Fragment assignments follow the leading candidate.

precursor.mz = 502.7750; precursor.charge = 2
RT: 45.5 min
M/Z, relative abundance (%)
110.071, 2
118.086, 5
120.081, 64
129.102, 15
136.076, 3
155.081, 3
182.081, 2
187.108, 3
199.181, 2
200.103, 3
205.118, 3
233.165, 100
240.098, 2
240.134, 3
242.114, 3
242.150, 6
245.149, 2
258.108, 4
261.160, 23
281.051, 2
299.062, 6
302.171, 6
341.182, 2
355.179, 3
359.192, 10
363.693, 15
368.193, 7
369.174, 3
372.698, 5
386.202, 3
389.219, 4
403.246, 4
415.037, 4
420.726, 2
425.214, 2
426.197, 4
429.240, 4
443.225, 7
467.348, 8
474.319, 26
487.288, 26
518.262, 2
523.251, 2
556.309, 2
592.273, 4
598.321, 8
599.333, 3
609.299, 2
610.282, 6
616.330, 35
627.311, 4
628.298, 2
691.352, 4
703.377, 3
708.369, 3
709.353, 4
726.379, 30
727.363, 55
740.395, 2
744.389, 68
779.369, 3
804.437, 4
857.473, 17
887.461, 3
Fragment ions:
m/z 233.165: a2+
m/z 744.389: y7+
m/z 120.081: imm F
m/z 727.363: y7-NH3+
m/z 616.330: y6+
m/z 726.379: y7-H2O+
m/z 487.288: y5+
m/z 261.160: b2+
m/z 857.473: y8+
m/z 363.693: y7-H2O++
m/z 359.192: y4+
m/z 598.321: y6-H2O+
m/z 443.225: int(QEKG)
m/z 368.193: int(QEK-H2O)
m/z 302.171: y3+
m/z 242.150: int(LQ)
m/z 118.086: y1+
m/z 372.698: y7++
m/z 258.108: int(QE)
m/z 429.240: y8++
m/z 389.219: b3+
m/z 205.118: y2+
m/z 887.461: b8+
m/z 386.202: int(QEK)
m/z 703.377: b6+
m/z 242.114: int(GPS)
m/z 155.081: int(GP)
m/z 187.108: y2-H2O+
m/z 518.262: b4+
m/z 420.726: y8-NH3++
m/z 341.182: y4-H2O+
m/z 240.098: int(QE-H2O)
Sequence: FLQEKGPSV
Reliability: 99%
Could also be: none found
Modified residues: none
Precursor mass error: +1.6 ppm
Matched intensity: 79%
Taxon: Homo sapiens

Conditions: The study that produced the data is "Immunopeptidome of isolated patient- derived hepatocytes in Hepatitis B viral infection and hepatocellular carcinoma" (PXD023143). Sample origin: Homo sapiens. Sample details: extract: HLA-I bound peptides (immunoprecipitation). Protease digestion: not performed. Acquired on Orbitrap Fusion Lumos with HCD.